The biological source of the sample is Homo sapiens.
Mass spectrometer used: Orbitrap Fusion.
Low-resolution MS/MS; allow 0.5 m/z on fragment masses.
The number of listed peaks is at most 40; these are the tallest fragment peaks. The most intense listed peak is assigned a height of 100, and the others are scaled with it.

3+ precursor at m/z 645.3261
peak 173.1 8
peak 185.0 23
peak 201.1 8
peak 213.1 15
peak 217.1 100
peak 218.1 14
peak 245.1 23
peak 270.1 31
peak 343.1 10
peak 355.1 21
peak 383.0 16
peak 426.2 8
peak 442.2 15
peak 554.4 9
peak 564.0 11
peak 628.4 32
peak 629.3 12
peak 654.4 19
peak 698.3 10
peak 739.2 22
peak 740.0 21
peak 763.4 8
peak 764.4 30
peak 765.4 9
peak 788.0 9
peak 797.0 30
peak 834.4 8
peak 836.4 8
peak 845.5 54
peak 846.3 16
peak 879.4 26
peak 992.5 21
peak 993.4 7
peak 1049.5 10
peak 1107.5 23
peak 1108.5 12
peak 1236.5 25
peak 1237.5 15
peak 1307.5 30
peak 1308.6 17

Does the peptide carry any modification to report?
Modified: yes (a heavy SILAC label on K12 and a heavy SILAC label on R18).

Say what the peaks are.
y1	185.0
y3	343.1
y4	442.2
y6	628.4
y7	764.4
y8	879.4
y9	992.5
y10	1107.5
y10^2+	554.4
y11	1236.5
y12	1307.5
y12^2+	654.4
y14^2+	739.2
y15^2+	797.0
y16^2+	845.5
y16^3+	564.0
b2	245.1
b7	698.3
y16-H2O^2+	836.4
a2	217.1
y15-H2O^2+ or b15-NH3^2+	788.0
y6 isotope	629.3
y7 isotope	765.4
y9 isotope	993.4
y10 isotope	1108.5
y11 isotope	1237.5
y12 isotope	1308.6

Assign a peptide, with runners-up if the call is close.
PFPDGLAEDIDK(+8)GEVSAR(+10), secure

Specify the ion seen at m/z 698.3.
m/z 698.3 is assigned as b7, that is, the first 7 residues (PFPDGLA), charge 1+.

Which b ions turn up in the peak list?
b2 and b7.

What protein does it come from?
Elongation factor 2 (EEF2, P13639), residues 608 to 625.